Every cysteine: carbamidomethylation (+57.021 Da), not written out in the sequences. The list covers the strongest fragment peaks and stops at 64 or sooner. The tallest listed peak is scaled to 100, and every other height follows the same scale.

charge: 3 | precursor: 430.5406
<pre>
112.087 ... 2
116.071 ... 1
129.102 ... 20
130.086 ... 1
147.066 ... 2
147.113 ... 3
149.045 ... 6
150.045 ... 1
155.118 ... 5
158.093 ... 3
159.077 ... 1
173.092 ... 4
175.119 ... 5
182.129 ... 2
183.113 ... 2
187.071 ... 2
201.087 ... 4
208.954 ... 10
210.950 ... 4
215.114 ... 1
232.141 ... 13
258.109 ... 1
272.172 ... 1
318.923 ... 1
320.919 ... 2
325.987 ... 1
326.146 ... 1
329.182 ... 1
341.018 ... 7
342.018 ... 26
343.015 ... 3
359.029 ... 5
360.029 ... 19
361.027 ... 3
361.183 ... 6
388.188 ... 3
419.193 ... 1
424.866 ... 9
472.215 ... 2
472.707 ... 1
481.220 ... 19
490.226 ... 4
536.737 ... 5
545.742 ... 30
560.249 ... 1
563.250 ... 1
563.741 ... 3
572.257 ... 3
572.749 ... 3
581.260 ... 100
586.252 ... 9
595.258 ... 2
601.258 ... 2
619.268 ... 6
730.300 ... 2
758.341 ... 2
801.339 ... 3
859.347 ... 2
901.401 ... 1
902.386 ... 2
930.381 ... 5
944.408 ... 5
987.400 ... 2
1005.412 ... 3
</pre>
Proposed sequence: KAEGEREEEGR
Chance of being right: 99%
Elemental formula: C50H84N18O22
Monoisotopic mass: 1288.6008 Da
Bond coverage: 9 of 10
Measured neutral mass: 1288.600 Da
Residues whose order the peaks leave open: G4-E5
Peak identities: 175.119 y1+ +R | 232.141 y2+ +G | 361.183 y3+ +E | 490.226 y4+ +E | 619.268 y5+ +E | 388.188 y6++ +R | 481.220 y8++ +GE | 545.742 y9++ +E | 581.260 y10++ +A | 329.182 b3+ +KAE | 158.093 y1-NH3+ | 215.114 y2-NH3+ | 472.215 y4-H2O+ | 601.258 y5-H2O+ | 758.341 y6-NH3+ | 944.408 y8-NH3+ | 472.707 y8-NH3++ | 536.737 y9-H2O++ | 572.257 y10-H2O++ | 572.749 y10-NH3++ | 182.129 b2-H2O+ | 183.113 b2-NH3+ | 424.866 p-NH3+++ | 159.077 int EG-CO | 173.092 int AE-CO | 187.071 int EG | 201.087 int AE | 258.109 int AEG | 112.087 immonium R-NH3

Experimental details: The sample comes from Homo sapiens. The sample: clinical group: histologically normal; time: adult; material: frontal cortex; extract: basic reversed-phase peptide fractionation; method: basic reversed-phase fractionation, LTQ Orbitrap Elite; fraction: 07. Enzymatic digestion was performed using trypsin. Acquired with HCD fragmentation.